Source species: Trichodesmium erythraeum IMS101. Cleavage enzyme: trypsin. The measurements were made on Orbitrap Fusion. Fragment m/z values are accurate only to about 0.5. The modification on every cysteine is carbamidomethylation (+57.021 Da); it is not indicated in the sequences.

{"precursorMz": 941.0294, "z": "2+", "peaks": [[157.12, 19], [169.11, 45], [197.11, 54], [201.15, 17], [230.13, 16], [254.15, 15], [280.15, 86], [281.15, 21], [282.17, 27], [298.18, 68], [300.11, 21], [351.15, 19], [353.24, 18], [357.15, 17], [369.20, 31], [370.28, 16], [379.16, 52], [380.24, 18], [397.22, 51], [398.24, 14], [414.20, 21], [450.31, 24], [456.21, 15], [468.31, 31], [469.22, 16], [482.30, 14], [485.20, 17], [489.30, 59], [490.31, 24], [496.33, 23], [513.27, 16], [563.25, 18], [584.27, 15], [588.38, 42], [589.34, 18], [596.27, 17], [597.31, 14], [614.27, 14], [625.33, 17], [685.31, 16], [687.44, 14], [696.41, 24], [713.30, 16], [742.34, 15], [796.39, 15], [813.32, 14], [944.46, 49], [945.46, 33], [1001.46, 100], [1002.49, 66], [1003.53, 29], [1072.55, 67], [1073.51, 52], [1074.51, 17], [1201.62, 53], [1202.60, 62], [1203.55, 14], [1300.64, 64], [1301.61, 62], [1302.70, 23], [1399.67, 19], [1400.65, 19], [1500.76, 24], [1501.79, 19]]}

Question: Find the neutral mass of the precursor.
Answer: (m/z − 1.00728) × 2 = 1880.044 Da.

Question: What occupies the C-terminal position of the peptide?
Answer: Lysine [K].

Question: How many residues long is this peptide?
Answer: The peptide has 18 residues.

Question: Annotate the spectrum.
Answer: 489.30 = y4, 588.38 = y5 +V, 687.44 = y6 +V, 944.46 = y8 +PC, 1001.46 = y9 +G, 1072.55 = y10 +A, 1201.62 = y11 +E, 1300.64 = y12 +V, 1399.67 = y13 +V, 1500.76 = y14 +T, 282.17 = b3 +AIP, 482.30 = b5 +VT, 563.25 = b6-H2O, 157.12 = a2, 254.15 = a3, 353.24 = a4, 490.31 = y4 isotope, 589.34 = y5 isotope, 945.46 = y8 isotope, 1002.49 = y9 isotope, 1073.51 = y10 isotope, 1301.61 = y12 isotope, 1400.65 = y13 isotope, 1501.79 = y14 isotope

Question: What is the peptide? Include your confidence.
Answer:
- AIPVTVVEAGPCVVTQIK: very strong, 99%